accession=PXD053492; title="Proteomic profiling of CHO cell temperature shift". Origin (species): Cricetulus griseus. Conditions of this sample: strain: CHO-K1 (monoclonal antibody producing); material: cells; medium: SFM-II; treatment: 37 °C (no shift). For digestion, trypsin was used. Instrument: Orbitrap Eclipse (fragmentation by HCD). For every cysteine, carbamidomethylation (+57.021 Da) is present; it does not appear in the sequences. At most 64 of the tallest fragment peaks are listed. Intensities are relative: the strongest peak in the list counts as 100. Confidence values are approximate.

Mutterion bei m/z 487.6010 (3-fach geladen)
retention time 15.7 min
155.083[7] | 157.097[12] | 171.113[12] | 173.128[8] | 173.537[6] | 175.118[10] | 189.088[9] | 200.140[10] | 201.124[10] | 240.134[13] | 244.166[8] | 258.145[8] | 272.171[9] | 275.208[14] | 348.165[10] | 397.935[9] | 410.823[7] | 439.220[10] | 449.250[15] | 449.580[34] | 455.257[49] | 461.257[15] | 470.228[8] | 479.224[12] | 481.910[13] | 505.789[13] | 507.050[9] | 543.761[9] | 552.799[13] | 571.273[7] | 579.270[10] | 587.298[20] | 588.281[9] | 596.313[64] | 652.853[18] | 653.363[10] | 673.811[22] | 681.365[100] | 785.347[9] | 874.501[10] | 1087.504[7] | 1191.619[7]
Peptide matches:
  VGISTENKEVEKK (0.99)
Precursor error: -4.8 ppm | Matched intensity: 42% | Backbone bonds with an ion: 6 of 12 | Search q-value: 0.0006 | Neutral mass: 1459.781 Da | Stretches of unproven order: T5-E6, N7-E11
Peak annotations: {"b2+": 157.097, "int. GIS-H2O": 240.134, "int. GIS": 258.145, "y2+": 275.208, "y9++": 552.799, "b6+": 587.298, "y10++": 596.313, "y11++": 652.853, "y12++": 681.365, "y7+": 874.501, "y10+": 1191.619}